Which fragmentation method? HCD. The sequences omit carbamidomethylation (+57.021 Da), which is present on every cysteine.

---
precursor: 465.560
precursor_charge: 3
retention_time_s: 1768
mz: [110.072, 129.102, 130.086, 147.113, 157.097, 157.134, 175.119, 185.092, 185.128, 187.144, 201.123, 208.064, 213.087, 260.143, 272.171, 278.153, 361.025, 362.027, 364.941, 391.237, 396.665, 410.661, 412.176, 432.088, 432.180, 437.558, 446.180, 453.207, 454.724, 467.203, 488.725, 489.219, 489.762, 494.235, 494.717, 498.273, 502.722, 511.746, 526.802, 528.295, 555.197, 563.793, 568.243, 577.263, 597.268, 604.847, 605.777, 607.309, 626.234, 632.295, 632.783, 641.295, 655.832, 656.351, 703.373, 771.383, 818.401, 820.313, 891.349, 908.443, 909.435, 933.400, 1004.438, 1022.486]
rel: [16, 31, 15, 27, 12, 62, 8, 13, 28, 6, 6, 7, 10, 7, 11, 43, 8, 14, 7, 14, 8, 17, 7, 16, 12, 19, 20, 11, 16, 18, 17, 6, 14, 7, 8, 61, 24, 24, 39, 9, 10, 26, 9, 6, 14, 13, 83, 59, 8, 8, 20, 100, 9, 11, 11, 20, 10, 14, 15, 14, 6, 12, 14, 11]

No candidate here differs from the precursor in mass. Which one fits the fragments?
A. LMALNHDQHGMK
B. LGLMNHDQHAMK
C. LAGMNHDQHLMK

C

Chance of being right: 99%
What each peak is: 110.072 imm. H; 129.102 y1-H2O; 130.086 y1-NH3; 147.113 y1; 157.134 a2; 185.128 b2; 260.143 y2-H2O; 278.153 y2; 391.237 y3; 454.724 y7²⁺; 494.235 internal DQHL; 502.722 b9²⁺; 511.746 y8²⁺; 528.295 y4; 577.263 y9²⁺; 597.268 y10-NH3²⁺; 605.777 y10²⁺; 632.295 y11-H2O²⁺; 632.783 y11-NH3²⁺; 641.295 y11²⁺; 656.351 y5; 771.383 y6; 908.443 y7; 1004.438 b9; 1022.486 y8